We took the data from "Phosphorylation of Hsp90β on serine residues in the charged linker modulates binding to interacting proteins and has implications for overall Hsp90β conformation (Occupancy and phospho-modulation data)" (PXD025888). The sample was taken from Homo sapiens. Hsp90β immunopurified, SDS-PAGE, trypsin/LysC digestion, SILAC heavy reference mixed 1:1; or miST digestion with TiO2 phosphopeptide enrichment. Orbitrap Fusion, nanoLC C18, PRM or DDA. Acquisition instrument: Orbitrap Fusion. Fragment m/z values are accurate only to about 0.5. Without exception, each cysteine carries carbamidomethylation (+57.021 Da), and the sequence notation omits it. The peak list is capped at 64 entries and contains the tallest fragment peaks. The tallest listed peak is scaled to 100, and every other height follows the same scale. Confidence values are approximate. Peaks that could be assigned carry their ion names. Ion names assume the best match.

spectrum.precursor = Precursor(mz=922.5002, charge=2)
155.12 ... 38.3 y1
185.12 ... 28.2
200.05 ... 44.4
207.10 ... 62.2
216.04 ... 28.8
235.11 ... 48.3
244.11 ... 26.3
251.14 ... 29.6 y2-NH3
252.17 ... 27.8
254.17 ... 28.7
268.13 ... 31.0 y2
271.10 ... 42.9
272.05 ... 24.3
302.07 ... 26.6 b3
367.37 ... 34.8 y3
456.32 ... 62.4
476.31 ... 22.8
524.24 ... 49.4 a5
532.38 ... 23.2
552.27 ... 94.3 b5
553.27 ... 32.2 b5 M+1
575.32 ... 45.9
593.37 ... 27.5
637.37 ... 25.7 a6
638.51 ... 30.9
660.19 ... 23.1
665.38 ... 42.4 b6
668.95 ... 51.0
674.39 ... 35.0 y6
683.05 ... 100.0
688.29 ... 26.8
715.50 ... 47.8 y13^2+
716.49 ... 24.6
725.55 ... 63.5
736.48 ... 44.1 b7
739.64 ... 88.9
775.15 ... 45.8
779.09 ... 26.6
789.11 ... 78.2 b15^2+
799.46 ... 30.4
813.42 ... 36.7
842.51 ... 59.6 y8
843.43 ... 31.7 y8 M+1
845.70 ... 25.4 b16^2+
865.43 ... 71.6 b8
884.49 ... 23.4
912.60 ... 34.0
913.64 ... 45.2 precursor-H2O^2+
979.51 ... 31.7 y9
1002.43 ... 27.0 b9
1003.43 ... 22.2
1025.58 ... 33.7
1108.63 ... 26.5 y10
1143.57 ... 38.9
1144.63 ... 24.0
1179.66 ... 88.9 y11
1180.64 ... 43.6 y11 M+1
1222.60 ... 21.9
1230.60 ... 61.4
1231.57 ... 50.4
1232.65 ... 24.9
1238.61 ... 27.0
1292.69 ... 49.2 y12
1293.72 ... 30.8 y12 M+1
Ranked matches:
1) DGELHIAEHPAGHLVLK(+8) - 0.99
Mods: a heavy SILAC label on K17; Molecular formula: C76[13C]6H130N22[15N]2O24; Explained intensity: 44%; Source protein: Pumilio homolog 3 (PUM3, Q15397); Organism: Homo sapiens; Order not shown by the fragments: D1-E3, P10-A11, G12-L14